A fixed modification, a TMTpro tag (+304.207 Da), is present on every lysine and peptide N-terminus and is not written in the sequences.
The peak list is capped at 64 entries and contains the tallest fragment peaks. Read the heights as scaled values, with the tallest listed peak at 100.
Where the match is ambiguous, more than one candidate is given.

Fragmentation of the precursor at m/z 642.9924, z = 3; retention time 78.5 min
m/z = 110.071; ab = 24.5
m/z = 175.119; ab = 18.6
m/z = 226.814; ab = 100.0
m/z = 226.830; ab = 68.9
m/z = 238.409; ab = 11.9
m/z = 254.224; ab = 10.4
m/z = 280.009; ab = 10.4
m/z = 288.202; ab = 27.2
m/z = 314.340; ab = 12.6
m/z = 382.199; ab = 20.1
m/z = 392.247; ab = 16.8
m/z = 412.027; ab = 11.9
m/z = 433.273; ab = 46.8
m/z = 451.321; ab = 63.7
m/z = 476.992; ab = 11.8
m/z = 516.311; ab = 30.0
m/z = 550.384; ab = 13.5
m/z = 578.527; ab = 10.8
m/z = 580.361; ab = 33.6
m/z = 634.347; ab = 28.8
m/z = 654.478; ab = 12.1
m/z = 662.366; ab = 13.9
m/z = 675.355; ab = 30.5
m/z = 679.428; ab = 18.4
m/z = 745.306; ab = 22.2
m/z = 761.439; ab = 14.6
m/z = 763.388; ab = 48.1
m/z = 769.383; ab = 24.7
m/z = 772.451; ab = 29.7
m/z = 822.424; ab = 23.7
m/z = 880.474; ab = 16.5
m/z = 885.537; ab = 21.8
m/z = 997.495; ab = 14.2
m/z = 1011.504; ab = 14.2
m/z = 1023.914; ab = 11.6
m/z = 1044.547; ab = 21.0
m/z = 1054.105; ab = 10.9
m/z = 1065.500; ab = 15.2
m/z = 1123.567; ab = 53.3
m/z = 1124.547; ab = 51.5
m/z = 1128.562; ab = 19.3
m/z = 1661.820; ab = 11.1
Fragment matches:
y1	175.119
y2	288.202
y5	675.355
y6	822.424
y8	1065.500
b1	392.247
b4	634.347
b5	763.388
Rank 1: SAGNEVDQFWSNIR
Match probability: 99%
Also possible: none
Modifications: only the fixed ones
Molecular formula: C78[13C]7H128N22[15N]2O27
Monoisotopic mass: 1925.9556 Da
Precursor mass error: -0.1 ppm
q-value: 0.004
Precursor neutral mass: 1925.955 Da

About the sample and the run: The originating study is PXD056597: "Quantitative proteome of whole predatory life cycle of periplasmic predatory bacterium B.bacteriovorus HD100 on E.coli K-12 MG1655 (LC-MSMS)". Taxon: Bdellovibrio bacteriovorus HD100. Digestion: trypsin. Source instrument: Orbitrap Fusion Lumos.